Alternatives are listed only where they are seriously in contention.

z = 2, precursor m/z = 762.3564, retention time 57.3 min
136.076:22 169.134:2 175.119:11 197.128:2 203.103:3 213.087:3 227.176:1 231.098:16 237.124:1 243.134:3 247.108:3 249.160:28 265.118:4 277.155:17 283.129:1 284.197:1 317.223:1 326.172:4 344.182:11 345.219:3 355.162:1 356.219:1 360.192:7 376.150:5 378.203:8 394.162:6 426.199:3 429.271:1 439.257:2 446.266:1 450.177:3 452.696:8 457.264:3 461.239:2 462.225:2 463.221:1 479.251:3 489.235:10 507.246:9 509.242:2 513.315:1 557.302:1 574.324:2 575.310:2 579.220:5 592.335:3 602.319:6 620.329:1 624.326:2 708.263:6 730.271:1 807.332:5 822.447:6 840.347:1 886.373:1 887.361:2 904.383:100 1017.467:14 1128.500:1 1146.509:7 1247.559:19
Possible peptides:
  LYTELPVEEC(cam)DR [very strong]
Mods: carbamidomethylation on C10
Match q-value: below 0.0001
Protein match: Tyrosine--tRNA ligase (tyrS, A1B3B3)
Observed mass: 1522.698 Da
Residues whose order the peaks leave open: L1-Y2, C10-D11
Fragment annotation: imm Y 136.08 | internal-PV-CO 169.13 | y1 175.12 | internal-PV 197.13 | internal-TE-CO 203.10 | internal-TE-H2O 213.09 | internal-TE 231.10 | internal-YT-CO 237.12 | internal-EL 243.13 | internal-YT-H2O 247.11 | a2 249.16 | internal-YT 265.12 | b2 277.16 | internal-PVE 326.17 | internal-TEL 344.18 | b3-H2O 360.19 | internal-YTE-H2O 376.15 | b3 378.20 | internal-YTE 394.16 | internal-ELPV 439.26 | y3 450.18 | y7^2+ 452.70 | a4 479.25 | b4-H2O 489.24 | b4 507.25 | y8^2+ 509.24 | y4 579.22 | a5 592.34 | b5-H2O 602.32 | b5 620.33 | y5 708.26 | internal-PVEEC(cam)D 730.27 | y6 807.33 | y7-H2O 886.37 | y7-NH3 887.36 | y7 904.38 | y8 1017.47 | y9-H2O 1128.50 | y9 1146.51 | y10 1247.56

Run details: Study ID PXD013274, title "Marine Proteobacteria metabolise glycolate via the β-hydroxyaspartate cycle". The sample derives from Paracoccus denitrificans PD1222. Conditions of this sample: strain: PD1222; material: cells; time: mid-exponential phase; extract: SDS lysate, tryptic peptides (SP3). Digestion was done with trypsin. Measurements were performed with Q Exactive as the instrument.